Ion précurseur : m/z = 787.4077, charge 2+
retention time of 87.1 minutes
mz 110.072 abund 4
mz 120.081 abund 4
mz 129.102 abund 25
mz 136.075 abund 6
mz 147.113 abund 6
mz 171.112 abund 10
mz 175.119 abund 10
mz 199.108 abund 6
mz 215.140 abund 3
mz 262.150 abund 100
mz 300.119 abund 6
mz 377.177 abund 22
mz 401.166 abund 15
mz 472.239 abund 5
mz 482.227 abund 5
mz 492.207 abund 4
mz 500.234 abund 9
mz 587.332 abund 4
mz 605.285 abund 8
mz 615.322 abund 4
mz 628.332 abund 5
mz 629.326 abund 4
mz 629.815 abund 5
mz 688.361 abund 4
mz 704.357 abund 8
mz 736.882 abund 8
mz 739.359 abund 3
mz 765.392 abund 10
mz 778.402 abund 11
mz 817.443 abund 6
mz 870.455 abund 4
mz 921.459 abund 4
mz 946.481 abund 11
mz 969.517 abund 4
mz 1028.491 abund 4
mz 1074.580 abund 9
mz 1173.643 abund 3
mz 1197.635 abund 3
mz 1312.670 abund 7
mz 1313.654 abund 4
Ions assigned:
y1 175.119
y2 262.150
y3 377.177
y4 492.207
y5 605.285
y6 704.357
y7 817.443
y8 946.481
y9 1074.580
y10 1173.643
y10^2 587.332
y12^2 688.361
y13^2 736.882
b2 199.108
b4 401.166
b5 500.234
b6 628.332
b8 870.455
b9 969.517
b11 1197.635
b12 1312.670
b5-H2O 482.227
b7-H2O 739.359
a2 171.112
a5 472.239
prec-H2O^2 778.402
PSD internal 300.119
Rank 1: TPSDVKELVLDN[+0.9840]SR
Estimated probability: 99%
Competing matches: none
Modified residues: deamidation on N12; Chemical formula: C66H112N18O26; Monoisotopic mass: 1572.7995 Da; Share of listed intensity explained: 78%; Protein: Acidic leucine-rich nuclear phosphoprotein 32 family member A (ANP32A, P39687); Protein positions: 15-28; Neutral mass: 1572.801 Da

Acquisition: Organism(s): Homo sapiens. Sample details: strain: primary erythroid progenitor (CFU-E) cells; material: whole cell lysate; clinical group: healthy donor; treatment: unstimulated, growth factor deprived; method: label-free LC-MS/MS, Q Exactive. For digestion, trypsin was used. The data were collected using HCD fragmentation.